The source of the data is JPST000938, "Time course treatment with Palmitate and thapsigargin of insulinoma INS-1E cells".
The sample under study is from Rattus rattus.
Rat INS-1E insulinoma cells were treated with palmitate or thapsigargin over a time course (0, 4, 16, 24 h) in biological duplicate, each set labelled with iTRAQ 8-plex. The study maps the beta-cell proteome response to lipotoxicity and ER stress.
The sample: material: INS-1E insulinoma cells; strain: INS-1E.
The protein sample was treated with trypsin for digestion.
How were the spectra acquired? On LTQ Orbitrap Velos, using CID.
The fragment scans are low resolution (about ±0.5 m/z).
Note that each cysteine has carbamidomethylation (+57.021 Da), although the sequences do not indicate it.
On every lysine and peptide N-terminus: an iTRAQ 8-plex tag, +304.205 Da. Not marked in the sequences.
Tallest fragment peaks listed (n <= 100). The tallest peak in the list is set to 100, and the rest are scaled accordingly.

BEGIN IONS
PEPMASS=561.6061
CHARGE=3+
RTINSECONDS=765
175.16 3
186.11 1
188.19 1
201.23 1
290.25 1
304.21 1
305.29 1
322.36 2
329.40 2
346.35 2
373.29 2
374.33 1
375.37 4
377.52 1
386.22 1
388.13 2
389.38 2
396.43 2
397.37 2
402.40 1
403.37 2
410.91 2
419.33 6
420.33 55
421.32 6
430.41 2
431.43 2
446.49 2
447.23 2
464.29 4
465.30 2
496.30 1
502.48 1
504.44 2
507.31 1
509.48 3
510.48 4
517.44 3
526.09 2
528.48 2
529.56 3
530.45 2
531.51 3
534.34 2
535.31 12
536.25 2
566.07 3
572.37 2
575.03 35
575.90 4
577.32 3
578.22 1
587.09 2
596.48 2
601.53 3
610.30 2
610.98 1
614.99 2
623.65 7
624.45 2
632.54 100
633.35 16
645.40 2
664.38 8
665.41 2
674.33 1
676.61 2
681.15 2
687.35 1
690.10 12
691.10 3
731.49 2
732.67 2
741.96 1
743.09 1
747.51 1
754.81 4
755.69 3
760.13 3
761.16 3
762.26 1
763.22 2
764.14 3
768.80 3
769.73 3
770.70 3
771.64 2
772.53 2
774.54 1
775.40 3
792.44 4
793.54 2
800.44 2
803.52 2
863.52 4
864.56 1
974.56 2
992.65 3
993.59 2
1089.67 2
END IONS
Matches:
1. DDREAQSICER (99%)
Mods: only the fixed ones
Monoisotopic mass: 1681.7997 Da
Error: -1.9 ppm
Backbone bonds with an ion: 10 of 10
Neutral mass: 1681.796 Da
Order not shown by the fragments: none
Fragment ions: 175.16 -> y1, 420.33 -> b1, 421.32 -> b1 isotope, 464.29 -> y3, 465.30 -> y3 isotope, 510.48 -> b6++, 535.31 -> b2, 536.25 -> b2 isotope, 575.03 -> y9++, 577.32 -> y4, 578.22 -> y4 isotope, 632.54 -> y10++, 664.38 -> y5, 665.41 -> y5 isotope, 690.10 -> b9++, 775.40 -> y6-NH3, 792.44 -> y6, 793.54 -> y6 isotope, 863.52 -> y7, 864.56 -> y7 isotope, 992.65 -> y8, 993.59 -> y8 isotope